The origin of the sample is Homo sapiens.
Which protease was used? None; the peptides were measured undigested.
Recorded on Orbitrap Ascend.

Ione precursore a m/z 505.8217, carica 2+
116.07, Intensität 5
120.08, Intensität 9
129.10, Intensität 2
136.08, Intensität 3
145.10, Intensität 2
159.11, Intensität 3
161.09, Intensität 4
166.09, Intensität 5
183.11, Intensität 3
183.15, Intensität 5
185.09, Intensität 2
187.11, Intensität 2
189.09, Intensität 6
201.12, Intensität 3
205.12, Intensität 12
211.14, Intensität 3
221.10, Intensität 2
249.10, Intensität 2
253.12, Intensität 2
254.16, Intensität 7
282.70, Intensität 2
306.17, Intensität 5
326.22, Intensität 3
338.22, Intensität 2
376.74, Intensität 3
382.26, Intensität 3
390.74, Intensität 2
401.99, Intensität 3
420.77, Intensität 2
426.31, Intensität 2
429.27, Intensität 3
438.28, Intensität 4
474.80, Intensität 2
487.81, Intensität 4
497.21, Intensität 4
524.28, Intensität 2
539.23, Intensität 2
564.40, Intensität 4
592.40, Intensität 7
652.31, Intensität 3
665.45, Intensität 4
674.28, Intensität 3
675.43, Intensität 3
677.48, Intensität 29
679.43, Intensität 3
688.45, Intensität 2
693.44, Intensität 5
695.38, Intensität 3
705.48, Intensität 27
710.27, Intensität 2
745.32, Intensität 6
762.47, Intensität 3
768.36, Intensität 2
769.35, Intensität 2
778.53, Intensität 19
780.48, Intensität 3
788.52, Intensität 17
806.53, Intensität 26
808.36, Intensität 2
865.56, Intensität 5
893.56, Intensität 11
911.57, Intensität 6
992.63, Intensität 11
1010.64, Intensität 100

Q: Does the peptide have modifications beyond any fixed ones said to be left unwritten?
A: None.

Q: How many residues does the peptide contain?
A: It has 9 residues.

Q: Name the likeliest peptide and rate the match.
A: RPKPIITSV
ID confidence: confident

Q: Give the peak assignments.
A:
1010.64 parent+
677.48 a6+
705.48 b6+
806.53 b7+
778.53 a7+
788.52 b7-H2O+
205.12 y2+
893.56 b8+
254.16 b2+
592.40 b5+
865.56 a8+
306.17 y3+
438.28 b8-H2O++
564.40 a5+
382.26 b3+
187.11 y2-H2O+
688.45 b6-NH3+

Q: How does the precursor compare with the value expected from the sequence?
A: The error is +0.4 ppm, given a calculated m/z of 505.8215.

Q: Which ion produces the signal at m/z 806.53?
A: Ion b7+ is the peak at m/z 806.53: the first 7 residues (RPKPIIT), charge 1+.